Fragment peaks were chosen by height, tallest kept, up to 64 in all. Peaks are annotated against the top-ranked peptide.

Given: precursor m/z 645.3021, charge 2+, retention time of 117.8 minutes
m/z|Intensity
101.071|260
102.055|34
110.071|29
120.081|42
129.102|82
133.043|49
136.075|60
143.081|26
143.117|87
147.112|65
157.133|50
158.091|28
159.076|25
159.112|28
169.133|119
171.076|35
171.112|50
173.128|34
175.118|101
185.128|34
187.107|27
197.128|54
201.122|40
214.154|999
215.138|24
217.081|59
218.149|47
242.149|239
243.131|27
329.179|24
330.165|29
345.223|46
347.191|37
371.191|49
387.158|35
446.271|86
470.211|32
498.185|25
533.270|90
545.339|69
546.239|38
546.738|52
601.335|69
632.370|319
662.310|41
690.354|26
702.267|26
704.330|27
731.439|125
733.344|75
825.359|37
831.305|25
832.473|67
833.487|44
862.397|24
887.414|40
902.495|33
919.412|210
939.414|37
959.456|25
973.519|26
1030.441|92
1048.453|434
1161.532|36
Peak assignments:
- y1, 147.11
- y2, 218.15
- y3, 347.19
- y4, 533.27
- y5, 662.31
- y6, 733.34
- y7, 862.40
- y8, 919.41
- y9, 1048.45
- y10, 1161.53
- b2, 242.15
- b3, 371.19
- y1-H2O, 129.10
- y2-NH3, 201.12
- y3-H2O, 329.18
- y3-NH3, 330.17
- y9-H2O, 1030.44
- a1, 101.07
- a2, 214.15
- internal IE-CO, 215.14
- internal IE, 243.13
- Imm-E, 102.06
Call: (cam)-AIEGEAEWEAK - 45%; alternatively (cam)-ALEGEAEWEAK - 45%
Mass alone cannot separate the I and L versions.
Neutral mass: 1288.590 Da

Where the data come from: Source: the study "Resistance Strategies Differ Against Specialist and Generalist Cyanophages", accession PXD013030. Experimental condition: organism: Synechococcus; treatment: cyanophage infection. Proteins were cut into peptides with trypsin. MS2 spectra: HCD, acquired on Q Exactive.